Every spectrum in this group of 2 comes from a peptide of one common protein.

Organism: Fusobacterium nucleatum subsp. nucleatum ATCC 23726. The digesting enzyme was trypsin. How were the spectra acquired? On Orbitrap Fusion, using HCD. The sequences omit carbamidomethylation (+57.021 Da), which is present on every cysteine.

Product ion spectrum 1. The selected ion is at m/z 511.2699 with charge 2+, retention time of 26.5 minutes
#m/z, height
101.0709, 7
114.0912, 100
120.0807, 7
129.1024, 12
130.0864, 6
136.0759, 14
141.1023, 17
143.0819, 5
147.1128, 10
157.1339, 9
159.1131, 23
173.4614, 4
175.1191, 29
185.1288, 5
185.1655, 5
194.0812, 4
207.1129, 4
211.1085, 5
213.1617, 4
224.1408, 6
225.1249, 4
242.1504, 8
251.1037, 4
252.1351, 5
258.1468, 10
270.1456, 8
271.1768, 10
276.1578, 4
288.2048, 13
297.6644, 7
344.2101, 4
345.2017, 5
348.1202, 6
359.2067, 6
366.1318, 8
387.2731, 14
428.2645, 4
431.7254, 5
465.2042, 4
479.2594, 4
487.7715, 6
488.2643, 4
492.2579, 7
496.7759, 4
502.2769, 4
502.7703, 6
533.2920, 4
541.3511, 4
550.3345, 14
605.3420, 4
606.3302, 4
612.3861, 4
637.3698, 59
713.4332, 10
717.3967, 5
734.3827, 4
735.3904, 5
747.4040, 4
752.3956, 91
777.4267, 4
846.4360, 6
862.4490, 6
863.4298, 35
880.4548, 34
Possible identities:
#1 (+42.01)-VQDSYVLR (0.90)
Ions assigned: immonium Q (101.0709), a1 (114.0912), immonium Y (136.0759), y1 (175.1191), VL-CO internal (185.1655), VL internal (213.1617), a2 (242.1504), SY internal (251.1037), b2-H2O (252.1351), b2 (270.1456), y2-NH3 (271.1768), y2 (288.2048), DSY-H2O internal (348.1202), DSY internal (366.1318), y3 (387.2731), y7-H2O(2+) (431.7254), y4 (550.3345), y5 (637.3698), y6-H2O (734.3827), y6 (752.3956), y7-H2O (862.4490), y7-NH3 (863.4298), y7 (880.4548)

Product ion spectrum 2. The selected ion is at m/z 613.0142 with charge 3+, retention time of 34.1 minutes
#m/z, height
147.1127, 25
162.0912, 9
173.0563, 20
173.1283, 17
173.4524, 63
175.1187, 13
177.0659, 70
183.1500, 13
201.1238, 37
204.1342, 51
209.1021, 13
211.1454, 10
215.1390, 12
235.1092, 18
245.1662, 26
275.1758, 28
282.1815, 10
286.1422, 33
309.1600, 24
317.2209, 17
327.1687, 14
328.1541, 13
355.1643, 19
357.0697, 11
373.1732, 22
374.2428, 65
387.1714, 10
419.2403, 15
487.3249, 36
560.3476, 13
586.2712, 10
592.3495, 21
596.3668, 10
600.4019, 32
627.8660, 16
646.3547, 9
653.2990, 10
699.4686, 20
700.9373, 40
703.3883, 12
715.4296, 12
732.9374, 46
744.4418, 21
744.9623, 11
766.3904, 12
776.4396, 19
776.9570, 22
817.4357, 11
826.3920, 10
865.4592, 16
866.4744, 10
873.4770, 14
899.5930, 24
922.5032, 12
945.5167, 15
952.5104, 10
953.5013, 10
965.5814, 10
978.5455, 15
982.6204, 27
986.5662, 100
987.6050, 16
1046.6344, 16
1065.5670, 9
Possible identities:
#1 GDLSPLAHM(+15.99)SLVLIGLGK (0.99)
Ions assigned: y1 (147.1127), b2 (173.0563), y2 (204.1342), PLA internal (282.1815), b3 (286.1422), y3 (317.2209), b4-H2O (355.1643), b4 (373.1732), y4 (374.2428), PLAH internal (419.2403), y5 (487.3249), y11-CH4SO(2+) (560.3476), y11(2+) (592.3495), y6 (600.4019), y12(2+) (627.8660), y7 (699.4686), y14-CH4SO(2+) (700.9373), y14(2+) (732.9374), y15(2+) (776.4396), y9 (899.5930), y10 (1046.6344)

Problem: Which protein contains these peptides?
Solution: Histidine ammonia-lyase 1 (hutH1, Q8RFC2).

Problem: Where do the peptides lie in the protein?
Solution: GDLSPLAHMSLVLIGLGK (149-166), VQDSYVLR (280-287).

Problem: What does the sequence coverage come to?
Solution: Coverage 5% (26/516 residues).